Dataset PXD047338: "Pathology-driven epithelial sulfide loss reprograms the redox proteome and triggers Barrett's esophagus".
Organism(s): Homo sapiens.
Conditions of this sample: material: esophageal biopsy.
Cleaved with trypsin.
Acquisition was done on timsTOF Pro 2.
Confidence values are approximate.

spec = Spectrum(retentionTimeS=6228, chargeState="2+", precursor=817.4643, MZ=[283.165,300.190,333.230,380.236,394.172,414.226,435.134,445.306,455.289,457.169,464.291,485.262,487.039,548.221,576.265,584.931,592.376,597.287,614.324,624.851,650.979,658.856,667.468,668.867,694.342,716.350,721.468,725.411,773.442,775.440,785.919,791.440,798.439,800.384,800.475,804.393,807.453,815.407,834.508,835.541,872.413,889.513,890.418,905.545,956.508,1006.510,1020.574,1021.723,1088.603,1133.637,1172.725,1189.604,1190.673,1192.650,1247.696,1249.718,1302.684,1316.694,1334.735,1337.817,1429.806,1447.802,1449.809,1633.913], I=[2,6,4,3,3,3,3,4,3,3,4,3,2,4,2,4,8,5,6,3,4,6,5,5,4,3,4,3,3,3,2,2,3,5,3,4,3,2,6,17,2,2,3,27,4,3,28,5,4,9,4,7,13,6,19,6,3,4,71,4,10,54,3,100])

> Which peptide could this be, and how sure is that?
SVISGGLDALEFIGKK
Confidence: 99%

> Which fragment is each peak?
precursor: 1633.913
y13: 1334.735
y14: 1447.802
y9: 1020.574
y8: 905.545
y12: 1247.696
y11: 1190.673
y14-H2O: 1429.806
y10: 1133.637
y5: 592.376
b12: 1189.604
b3: 300.190
y13-H2O²⁺: 658.856
y7: 834.508
y4: 445.306
b13: 1302.684

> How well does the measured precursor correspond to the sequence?
The calculated value is m/z 817.4616, and the resulting error is +3.3 ppm.

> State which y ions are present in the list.
y4, y5, y7, y8, y9, y10, y11, y12, y13 and y14.